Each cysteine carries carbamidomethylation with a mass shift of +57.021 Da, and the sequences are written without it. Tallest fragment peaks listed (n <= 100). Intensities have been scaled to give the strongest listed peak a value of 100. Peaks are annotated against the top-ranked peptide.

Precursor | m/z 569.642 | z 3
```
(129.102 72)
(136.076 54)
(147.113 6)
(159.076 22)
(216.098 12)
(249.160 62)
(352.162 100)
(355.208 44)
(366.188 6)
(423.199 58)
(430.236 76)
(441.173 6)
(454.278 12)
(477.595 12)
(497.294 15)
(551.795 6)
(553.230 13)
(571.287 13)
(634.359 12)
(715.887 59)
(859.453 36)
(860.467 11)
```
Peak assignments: 129.102 = y1-H2O; 136.076 = immonium Y; 147.113 = y1; 216.098 = internal SQ; 249.160 = a2; 430.236 = y7^2; 477.595 = y12^3; 497.294 = y4; 551.795 = y9^2; 634.359 = y5; 715.887 = y12^2; 859.453 = y7
Peptide call: LYSQIKDPQHHGRK
Reliability: 0.90
PTMs: none
Elemental formula: C75H119N25O21
Bonds covered: 6 of 13
Source protein: FAD-dependent protein C-terminal domain-containing protein (PP_1134, Q88NS1)
Protein's organism: Pseudomonas putida
Order not shown by the fragments: L1-Y2, S3-I5, K6-D7, P8-Q9, H11-R13

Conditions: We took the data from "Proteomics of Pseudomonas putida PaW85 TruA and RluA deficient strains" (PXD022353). Material from Pseudomonas putida KT2440 was analysed. Experimental condition: strain: PaW85 (KT2440 isogenic); material: whole cells; genotype: wild type; medium: M9 glucose + casamino acids; time: mid-log phase. The proteins underwent trypsin digestion. The spectra were recorded on LTQ Orbitrap XL.